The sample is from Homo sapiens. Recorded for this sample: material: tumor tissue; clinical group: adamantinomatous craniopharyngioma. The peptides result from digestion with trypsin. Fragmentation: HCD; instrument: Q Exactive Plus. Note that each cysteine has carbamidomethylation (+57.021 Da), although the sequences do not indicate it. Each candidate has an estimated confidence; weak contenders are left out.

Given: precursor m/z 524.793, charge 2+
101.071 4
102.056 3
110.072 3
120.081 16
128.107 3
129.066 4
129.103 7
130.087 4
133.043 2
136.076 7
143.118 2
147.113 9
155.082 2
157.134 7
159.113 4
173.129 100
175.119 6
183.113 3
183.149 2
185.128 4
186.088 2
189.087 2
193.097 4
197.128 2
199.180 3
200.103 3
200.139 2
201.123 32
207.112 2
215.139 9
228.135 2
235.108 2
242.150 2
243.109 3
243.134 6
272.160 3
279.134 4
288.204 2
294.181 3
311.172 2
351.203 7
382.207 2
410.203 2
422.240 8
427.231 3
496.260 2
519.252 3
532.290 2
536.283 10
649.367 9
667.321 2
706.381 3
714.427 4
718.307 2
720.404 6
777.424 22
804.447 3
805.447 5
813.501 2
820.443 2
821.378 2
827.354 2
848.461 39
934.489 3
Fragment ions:
y1: 147.113
y2: 294.181
y3: 351.203
y4: 422.240
y5: 536.283
y6: 649.367
y7: 720.404
y8: 777.424
y9: 848.461
b2: 201.123
b3: 272.160
y1-18: 129.103
y1-17: 130.087
y5-17: 519.252
b2-18: 183.113
b4-18: 311.172
b5-18: 382.207
a2: 173.129
int AG-28: 101.071
int AG: 129.066
int LA-28: 157.134
int LA: 185.128
int NA: 186.088
int AGA: 200.103
int LN-28: 200.139
int LN: 228.135
int LAG: 242.150
int NAG: 243.109
Imm-F: 120.081
Possible peptides:
#1 SLAGALNAGFK, probability 0.99
Modifications: none
Monoisotopic mass: 1047.5713 Da
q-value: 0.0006
Species: Homo sapiens
Observed mass: 1047.571 Da
Peptide ends: one end was not made by the enzyme
Residues whose order the peaks leave open: S1-L2